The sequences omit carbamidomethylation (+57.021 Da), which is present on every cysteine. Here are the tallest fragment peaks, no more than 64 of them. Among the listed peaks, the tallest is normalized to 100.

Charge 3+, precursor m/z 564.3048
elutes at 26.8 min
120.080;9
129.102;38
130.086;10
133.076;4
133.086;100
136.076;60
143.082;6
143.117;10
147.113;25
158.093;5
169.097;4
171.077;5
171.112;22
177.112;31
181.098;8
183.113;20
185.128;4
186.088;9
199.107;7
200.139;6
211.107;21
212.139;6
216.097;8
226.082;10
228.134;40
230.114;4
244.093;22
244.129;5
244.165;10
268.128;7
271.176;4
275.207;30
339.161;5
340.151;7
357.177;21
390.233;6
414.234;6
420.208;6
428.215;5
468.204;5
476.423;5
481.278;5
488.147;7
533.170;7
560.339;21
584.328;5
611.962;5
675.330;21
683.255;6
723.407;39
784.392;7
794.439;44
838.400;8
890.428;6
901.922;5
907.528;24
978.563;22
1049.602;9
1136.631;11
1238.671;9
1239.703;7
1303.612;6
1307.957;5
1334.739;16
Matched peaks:
147.113: y1
275.207: y2
390.233: y3
560.339: y5
723.407: y6
794.439: y7
907.528: y8
978.563: y9
1049.602: y10
1136.631: y11
1334.739: y13
228.134: b2
357.177: b3
784.392: b8
129.102: y1-H2O
130.086: y1-NH3
211.107: b2-NH3
340.151: b3-NH3
200.139: a2
143.082: internal AA
143.117: internal GL-CO
171.112: internal GL
181.098: internal PT-H2O
185.128: internal AL
199.107: internal PT
216.097: internal NE-CO
226.082: internal NE-H2O
230.114: internal SAA
244.093: internal NE
244.129: internal DK
414.234: internal GLDK
428.215: internal PTSAA
136.076: immonium Y
Plausible peptides:
#1 INEPTSAALAYGLDKK, near certain, 99%
Theoretical neutral mass: 1689.8938 Da | Mass error: -0.7 ppm | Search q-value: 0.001 | Organism: Helicobacter pylori | Precursor neutral mass: 1689.893 Da | Peptide ends: one end was not made by the enzyme

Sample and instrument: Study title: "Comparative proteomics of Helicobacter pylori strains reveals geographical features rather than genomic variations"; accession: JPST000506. Recorded for this sample: organism: Helicobacter pylori. The proteins had been digested by trypsin.